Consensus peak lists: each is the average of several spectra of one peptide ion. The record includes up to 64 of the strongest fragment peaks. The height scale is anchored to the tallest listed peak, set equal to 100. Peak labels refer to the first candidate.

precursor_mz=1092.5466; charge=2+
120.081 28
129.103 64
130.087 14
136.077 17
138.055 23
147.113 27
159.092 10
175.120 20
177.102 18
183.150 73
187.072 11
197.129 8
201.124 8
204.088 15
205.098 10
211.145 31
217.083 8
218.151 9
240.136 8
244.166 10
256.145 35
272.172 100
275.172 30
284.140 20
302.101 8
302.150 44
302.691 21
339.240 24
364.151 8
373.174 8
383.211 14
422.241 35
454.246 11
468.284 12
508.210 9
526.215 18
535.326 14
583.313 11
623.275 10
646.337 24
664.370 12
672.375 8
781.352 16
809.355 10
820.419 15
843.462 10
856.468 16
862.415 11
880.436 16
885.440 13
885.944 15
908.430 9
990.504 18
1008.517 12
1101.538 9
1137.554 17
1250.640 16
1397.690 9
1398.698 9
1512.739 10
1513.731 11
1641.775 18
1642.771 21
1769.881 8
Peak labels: immonium F (120.08), y1-H2O (129.10), y1-NH3 (130.09), y1 (147.11), a2 (177.10), y2-NH3 (201.12), b2 (205.10), y2 (218.15), y3 (275.17), b3-H2O (284.14), b3 (302.15), int PIK (339.24), int KED (373.17), y4 (422.24), int PIKE (468.28), y5 (535.33), int PIKED (583.31), y6 (664.37), b6 (672.38), y8 (880.44), y15++ (885.44), y15++ isotope (885.94), y17++ (990.50), y9 (1008.52), y10 (1137.55), y11 (1250.64), y12 (1397.69), y12 isotope (1398.70), y13 (1512.74), y13 isotope (1513.73), y14 (1641.78), y14 isotope (1642.77), y15 (1769.88)
Proposed sequence: GFPIKEDFLEQSEQ(deam)LFGAK (0.99)
Modified residues: deamidation on Q14 | Elemental formula: C101H150N22O32 | Calculated mass: 2183.0787 Da | Share of listed intensity explained: 50% | Cleavages seen: 16 of 18

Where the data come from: Organism(s): Escherichia coli. Fragmentation by HCD.